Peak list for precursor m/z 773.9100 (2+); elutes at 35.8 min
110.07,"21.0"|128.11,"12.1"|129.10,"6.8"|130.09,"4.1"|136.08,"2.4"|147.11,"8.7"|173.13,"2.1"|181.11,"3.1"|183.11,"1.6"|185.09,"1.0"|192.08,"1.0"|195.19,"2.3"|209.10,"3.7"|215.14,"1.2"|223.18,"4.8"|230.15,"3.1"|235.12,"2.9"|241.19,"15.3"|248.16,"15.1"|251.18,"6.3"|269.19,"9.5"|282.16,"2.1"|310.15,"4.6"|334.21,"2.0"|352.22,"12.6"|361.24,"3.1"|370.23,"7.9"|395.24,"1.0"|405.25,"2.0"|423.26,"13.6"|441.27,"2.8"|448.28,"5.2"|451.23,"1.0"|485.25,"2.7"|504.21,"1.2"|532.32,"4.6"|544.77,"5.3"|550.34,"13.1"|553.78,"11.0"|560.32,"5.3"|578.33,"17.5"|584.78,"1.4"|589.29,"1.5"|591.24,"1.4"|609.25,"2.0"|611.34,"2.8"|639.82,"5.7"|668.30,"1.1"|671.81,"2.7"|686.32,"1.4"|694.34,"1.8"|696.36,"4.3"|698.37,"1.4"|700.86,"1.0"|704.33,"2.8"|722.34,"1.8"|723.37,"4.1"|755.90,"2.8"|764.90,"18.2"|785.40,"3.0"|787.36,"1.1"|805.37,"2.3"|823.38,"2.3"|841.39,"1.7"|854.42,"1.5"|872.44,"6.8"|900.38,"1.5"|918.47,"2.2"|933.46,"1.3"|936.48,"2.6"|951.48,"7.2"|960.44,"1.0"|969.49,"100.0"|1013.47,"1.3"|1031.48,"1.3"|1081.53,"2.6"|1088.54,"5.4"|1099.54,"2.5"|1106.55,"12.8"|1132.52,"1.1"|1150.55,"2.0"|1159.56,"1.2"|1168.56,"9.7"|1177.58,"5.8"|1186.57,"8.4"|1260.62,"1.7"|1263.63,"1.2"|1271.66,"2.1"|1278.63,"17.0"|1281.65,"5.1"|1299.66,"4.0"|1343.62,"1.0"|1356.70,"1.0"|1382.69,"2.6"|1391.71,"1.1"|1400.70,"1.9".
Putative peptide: [Acetyl]-LLTAHPSSSYSLTK
Confidence: moderate, 75%
Observed mass: 1545.805 Da
Ion assignments:
* 110.07 = imm(H)
* 128.11 = a1
* 129.10 = y1-H2O
* 130.09 = y1-NH3
* 136.08 = imm(Y)
* 147.11 = y1
* 181.11 = AH-CO internal
* 185.09 = PS internal
* 209.10 = AH internal
* 215.14 = LT internal
* 230.15 = y2-H2O
* 235.12 = HP internal
* 241.19 = a2
* 248.16 = y2
* 251.18 = b2-H2O
* 269.19 = b2
* 310.15 = TAH internal
* 352.22 = b3-H2O
* 361.24 = y3
* 370.23 = b3
* 423.26 = b4-H2O
* 441.27 = b4
* 448.28 = y4
* 485.25 = y9++
* 544.77 = y10-H2O++
* 550.34 = a5
* 553.78 = y10++
* 560.32 = b5-H2O
* 578.33 = b5
* 584.78 = b11-H2O++
* 589.29 = y11++
* 609.25 = PSSSYS internal
* 611.34 = y5
* 639.82 = y12++
* 696.36 = y13++
* 698.37 = y6
* 700.86 = b13++
* 764.90 = p-H2O++
* 785.40 = y7
* 854.42 = y8-H2O
* 872.44 = y8
* 918.47 = b9-H2O
* 936.48 = b9
* 951.48 = y9-H2O
* 969.49 = y9
* 1081.53 = b10-H2O
* 1088.54 = y10-H2O
* 1099.54 = b10
* 1106.55 = y10
* 1159.56 = y11-H2O
* 1168.56 = b11-H2O
* 1177.58 = y11
* 1186.57 = b11
* 1260.62 = y12-H2O
* 1271.66 = a12
* 1278.63 = y12
* 1281.65 = b12-H2O
* 1299.66 = b12
* 1382.69 = b13-H2O
* 1391.71 = y13
* 1400.70 = b13

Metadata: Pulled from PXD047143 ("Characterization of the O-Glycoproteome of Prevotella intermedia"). organism=Prevotella intermedia ATCC 25611 = DSM 20706. Sample details: strain: ATCC 25611. Enzyme used for proteolysis: trypsin. These spectra were measured on Orbitrap Fusion Lumos.